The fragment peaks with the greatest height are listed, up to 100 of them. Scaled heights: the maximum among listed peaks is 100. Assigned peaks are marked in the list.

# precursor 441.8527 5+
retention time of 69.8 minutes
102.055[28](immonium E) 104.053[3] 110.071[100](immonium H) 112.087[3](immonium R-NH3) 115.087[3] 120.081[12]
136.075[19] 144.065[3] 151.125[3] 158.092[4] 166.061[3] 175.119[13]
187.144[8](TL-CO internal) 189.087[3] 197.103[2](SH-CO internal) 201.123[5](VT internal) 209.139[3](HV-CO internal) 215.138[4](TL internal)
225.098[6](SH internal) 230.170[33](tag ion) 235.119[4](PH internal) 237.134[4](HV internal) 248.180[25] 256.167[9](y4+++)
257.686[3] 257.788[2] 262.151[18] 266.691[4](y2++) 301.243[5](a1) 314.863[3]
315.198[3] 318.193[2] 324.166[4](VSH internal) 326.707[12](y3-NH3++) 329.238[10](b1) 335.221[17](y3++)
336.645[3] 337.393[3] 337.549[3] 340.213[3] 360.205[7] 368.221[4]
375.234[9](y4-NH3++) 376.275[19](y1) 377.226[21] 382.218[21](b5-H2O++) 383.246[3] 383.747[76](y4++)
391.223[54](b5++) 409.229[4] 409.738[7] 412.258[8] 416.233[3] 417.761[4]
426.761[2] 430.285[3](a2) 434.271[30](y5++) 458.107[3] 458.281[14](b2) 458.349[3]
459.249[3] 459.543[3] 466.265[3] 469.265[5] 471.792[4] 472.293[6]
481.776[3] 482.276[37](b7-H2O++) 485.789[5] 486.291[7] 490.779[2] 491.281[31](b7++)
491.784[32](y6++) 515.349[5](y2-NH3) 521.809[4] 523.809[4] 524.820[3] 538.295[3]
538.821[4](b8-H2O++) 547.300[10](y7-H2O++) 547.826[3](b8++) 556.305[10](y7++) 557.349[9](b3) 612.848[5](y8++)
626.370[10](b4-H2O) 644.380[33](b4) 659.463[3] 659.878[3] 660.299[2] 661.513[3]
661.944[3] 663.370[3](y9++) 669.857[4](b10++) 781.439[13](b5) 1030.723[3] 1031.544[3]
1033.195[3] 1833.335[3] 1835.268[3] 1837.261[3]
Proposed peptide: [TMT6plex]-VEVSHVTLEDTPHRK[TMT6plex]
Estimated confidence: firm, 99%
Close rivals: none
Modified residues: a TMT 6/10/11-plex tag on the N-terminus and a TMT 6/10/11-plex tag on K15 | Mass error: -2.2 ppm | Share of listed intensity explained: 71% | Bonds covered: 14 of 14 | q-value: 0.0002 | From protein: Zinc finger CCCH domain-containing protein 13 (Zc3h13, E9Q784) | Species: Mus musculus | Precursor neutral mass: 2204.227 Da

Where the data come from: Biological source: Mus musculus. Recorded for this sample: material: primary lung fibroblasts; tmt channels: control, hypoosmotic, hyperosmotic, low temperature, high temperature (duplicates) mixed in one run. The peptides come from proteins digested with trypsin. Data were collected with HCD fragmentation on Q Exactive.